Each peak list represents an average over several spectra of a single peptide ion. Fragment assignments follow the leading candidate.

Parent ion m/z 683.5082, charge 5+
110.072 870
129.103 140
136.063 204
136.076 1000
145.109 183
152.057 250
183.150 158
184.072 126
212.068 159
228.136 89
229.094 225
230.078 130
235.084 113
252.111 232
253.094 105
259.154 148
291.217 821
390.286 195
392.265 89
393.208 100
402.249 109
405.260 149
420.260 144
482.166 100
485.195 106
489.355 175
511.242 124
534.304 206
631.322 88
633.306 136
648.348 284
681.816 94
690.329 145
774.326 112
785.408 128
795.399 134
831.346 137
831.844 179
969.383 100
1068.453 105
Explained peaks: {"y1+": 291.217, "y2+": 420.260, "y3+": 534.304, "y4+": 648.348, "y5+": 785.408, "y5++": 393.208, "y9++": 633.306, "y10++": 690.329, "y12++": 795.399, "b1+": 259.154, "b3+": 511.242, "b7+": 969.383, "b7++": 485.195, "b8+": 1068.453, "b12++": 774.326, "b13++": 831.346, "y2-H2O+": 402.249, "y4-NH3+": 631.322, "y10-NH3++": 681.816, "internal-IN": 228.136, "internal-NN": 229.094, "internal-DN": 230.078, "internal-HN": 252.111, "internal-HD": 253.094, "internal-HDND": 482.166, "Imm-H": 110.072, "Imm-Y": 136.076, "intact tag": 145.109, "b13++ M+1": 831.844}
Best candidate: [iTRAQ4plex]-NHDNDDNVHNNNNYPINHDDLHNNEK[iTRAQ4plex]
Estimated probability: 99%
Modified residues: an iTRAQ 4-plex tag on the N-terminus and an iTRAQ 4-plex tag on K26
Calculated monoisotopic mass: 3412.5045 Da
Explained intensity: 78%
Residues the ladder does not order: H2-D3, N4-N7, H9-N12, P15-I16, H18-L21

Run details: The material is from Plasmodium falciparum. The technique used to fragment the peptides was HCD.